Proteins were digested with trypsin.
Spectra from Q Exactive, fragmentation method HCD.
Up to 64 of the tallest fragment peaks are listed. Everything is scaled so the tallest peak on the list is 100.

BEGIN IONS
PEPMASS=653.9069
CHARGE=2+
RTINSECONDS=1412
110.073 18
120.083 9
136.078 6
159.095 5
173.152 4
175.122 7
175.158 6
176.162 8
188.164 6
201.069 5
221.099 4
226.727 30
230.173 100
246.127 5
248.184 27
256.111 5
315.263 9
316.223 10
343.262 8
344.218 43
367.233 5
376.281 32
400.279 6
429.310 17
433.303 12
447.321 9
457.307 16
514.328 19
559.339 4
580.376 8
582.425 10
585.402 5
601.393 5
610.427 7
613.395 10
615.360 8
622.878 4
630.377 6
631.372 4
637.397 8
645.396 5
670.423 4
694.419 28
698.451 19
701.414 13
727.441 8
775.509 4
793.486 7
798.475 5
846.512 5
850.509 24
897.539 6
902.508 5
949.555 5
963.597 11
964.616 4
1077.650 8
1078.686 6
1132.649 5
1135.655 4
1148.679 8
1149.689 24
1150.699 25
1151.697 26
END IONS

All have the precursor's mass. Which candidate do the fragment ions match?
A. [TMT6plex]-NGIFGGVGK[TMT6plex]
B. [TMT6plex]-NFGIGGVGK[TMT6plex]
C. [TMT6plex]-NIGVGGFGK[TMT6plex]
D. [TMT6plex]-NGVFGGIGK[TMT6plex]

C; [TMT6plex]-NIGVGGFGK[TMT6plex]. Matched b and y ions per candidate: 6 for A, 4 for B, 14 for C and 4 for D.

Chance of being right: 99%
Annotation: {"imm F": 120.083, "intact tag": 230.173, "a1": 316.223, "b1": 344.218, "y1": 376.281, "a2": 429.310, "y2": 433.303, "b2": 457.307, "b3": 514.328, "y3": 580.376, "a4": 585.402, "b4": 613.395, "y4": 637.397, "parent-NH3^2+": 645.396, "b5": 670.423, "y5": 694.419, "b6": 727.441, "y6": 793.486, "y7": 850.509, "y8": 963.597, "y8 13C": 964.616}
Likely also present: [TMT6plex]-SIEAAPVPTSSAAVAK[TMT6plex]/3 at m/z 653.06, with y2 447.321, b3 559.339, b4 630.377, b5 701.414, y6 775.509, b6 798.475, b7 897.539